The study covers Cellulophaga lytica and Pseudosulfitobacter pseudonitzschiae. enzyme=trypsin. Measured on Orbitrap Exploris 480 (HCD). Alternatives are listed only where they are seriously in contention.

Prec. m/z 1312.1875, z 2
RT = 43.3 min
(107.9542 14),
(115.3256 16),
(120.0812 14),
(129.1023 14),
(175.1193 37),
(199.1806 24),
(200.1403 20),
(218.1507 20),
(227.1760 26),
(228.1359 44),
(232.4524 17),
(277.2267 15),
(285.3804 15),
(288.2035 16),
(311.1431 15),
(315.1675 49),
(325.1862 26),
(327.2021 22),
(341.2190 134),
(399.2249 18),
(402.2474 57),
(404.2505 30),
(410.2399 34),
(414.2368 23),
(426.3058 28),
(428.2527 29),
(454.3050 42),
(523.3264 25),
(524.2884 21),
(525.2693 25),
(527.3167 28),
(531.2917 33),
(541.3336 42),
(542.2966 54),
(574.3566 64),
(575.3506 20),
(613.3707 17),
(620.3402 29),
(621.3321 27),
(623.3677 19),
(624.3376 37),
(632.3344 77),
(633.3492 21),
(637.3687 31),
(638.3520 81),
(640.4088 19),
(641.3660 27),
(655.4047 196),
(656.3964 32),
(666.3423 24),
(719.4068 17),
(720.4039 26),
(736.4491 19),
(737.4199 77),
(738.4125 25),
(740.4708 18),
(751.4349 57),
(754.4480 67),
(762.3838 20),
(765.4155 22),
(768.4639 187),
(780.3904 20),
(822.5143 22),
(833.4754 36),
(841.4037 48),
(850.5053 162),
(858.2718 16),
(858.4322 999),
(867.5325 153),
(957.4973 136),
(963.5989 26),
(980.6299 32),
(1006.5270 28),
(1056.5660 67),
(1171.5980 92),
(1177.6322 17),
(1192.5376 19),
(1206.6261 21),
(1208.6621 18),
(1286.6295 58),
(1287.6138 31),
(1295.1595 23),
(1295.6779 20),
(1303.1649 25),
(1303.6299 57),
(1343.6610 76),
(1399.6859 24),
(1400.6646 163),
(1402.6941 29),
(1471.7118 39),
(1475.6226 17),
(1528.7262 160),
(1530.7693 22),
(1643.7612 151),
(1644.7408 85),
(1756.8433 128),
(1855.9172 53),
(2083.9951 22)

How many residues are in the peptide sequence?
The peptide has 25 residues.

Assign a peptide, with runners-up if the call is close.
  IINLSNLVIDGAGGN(+0.98)DVVPETENLR - high, 99%

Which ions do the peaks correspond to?
175.1193 (y1), 288.2035 (y2), 402.2474 (y3), 531.2917 (y4), 632.3344 (y5), 858.4322 (y7), 957.4973 (y8), 1056.5660 (y9), 1171.5980 (y10), 1286.6295 (y11), 1343.6610 (y12), 1400.6646 (y13), 1471.7118 (y14), 1528.7262 (y15), 1643.7612 (y16), 1756.8433 (y17), 1855.9172 (y18), 227.1760 (b2), 341.2190 (b3), 454.3050 (b4), 541.3336 (b5), 768.4639 (b7), 867.5325 (b8), 980.6299 (b9), 841.4037 (y7-NH3), 523.3264 (b5-H2O), 637.3687 (b6-H2O), 638.3520 (b6-NH3), 751.4349 (b7-NH3), 850.5053 (b8-NH3), 963.5989 (b9-NH3), 199.1806 (a2), 426.3058 (a4), 740.4708 (a7), 1303.1649 (prec-H2O++), 200.1403 (int. IN-CO), 228.1359 (int. IN), 315.1675 (int. NLS), 327.2021 (int. NLV), 414.2368 (int. SNLV), 428.2527 (int. INLS)

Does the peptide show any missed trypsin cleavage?
There are none.

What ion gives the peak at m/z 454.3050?
What appears at m/z 454.3050 is b4, namely the first 4 residues (IINL), charge 1+.